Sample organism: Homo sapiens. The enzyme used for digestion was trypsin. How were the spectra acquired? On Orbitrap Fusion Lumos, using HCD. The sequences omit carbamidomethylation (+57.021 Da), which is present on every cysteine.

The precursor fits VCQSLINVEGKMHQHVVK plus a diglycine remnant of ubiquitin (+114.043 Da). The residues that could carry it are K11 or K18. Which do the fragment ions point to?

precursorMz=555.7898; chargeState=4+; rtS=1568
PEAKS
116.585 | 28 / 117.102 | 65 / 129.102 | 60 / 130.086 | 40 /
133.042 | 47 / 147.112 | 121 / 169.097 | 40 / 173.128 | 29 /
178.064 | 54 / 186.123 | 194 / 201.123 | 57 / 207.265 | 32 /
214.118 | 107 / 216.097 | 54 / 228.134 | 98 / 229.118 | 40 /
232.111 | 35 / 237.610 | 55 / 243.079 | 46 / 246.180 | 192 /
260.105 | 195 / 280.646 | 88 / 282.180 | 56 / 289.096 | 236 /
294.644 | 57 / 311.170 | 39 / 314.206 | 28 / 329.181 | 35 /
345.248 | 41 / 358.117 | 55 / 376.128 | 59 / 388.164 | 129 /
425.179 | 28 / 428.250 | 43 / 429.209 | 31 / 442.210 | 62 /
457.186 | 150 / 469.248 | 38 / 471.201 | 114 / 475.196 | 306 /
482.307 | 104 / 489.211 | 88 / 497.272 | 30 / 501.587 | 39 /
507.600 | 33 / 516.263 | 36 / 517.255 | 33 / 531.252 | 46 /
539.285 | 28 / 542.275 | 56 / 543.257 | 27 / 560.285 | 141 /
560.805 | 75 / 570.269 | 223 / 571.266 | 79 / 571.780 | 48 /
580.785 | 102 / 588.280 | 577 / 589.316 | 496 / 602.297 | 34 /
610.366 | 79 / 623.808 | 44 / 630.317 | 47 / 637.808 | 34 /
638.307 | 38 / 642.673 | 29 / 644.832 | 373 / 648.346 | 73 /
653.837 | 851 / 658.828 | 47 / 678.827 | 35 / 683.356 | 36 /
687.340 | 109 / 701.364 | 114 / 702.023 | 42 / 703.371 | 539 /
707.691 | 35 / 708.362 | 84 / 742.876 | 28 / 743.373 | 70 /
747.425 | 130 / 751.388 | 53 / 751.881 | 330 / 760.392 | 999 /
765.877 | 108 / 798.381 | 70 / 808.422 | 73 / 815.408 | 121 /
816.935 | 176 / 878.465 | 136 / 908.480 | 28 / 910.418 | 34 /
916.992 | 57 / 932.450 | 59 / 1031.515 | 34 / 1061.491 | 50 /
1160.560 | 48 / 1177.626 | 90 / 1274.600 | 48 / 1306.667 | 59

So it is K11: VCQSLINVEGK(gg)MHQHVVK. The modification must be on K11, not on K18, to fit y2 at 246.180, y6 at 747.425 and y7 at 878.465.

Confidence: almost certain
Ions assigned: 147.112 is y1, 246.180 is y2, 345.248 is y3, 173.128 is y3++, 482.307 is y4, 610.366 is y5, 747.425 is y6, 878.465 is y7, 560.805 is y8++, 1177.626 is y9, 589.316 is y9++, 1306.667 is y10, 653.837 is y10++, 703.371 is y11++, 469.248 is y11+++, 760.392 is y12++, 816.935 is y13++, 916.992 is y15++, 707.691 is y17+++, 260.105 is b2, 388.164 is b3, 475.196 is b4, 588.280 is b5, 701.364 is b6, 815.408 is b7, 129.102 is y1-H2O, 130.086 is y1-NH3, 644.832 is y10-H2O++, 751.388 is y12-H2O++, 751.881 is y12-NH3++, 808.422 is y13-NH3++, 908.480 is y15-NH3++, 457.186 is b4-H2O, 570.269 is b5-H2O, 683.356 is b6-H2O, 798.381 is b7-NH3, 232.111 is a2, 560.285 is a5, 186.123 is int. NV-CO, 201.123 is int. SL, 214.118 is int. NV, 216.097 is int. QS, 228.134 is int. IN, 229.118 is int. VE, 289.096 is int. CQ, 311.170 is int. QSL-H2O, 314.206 is int. SLI, 329.181 is int. QSL, 358.117 is int. CQS-H2O, 376.128 is int. CQS, 428.250 is int. SLIN, 429.209 is int. EGK(gg), 489.211 is int. CQSL, 133.042 is Imm-C(cam)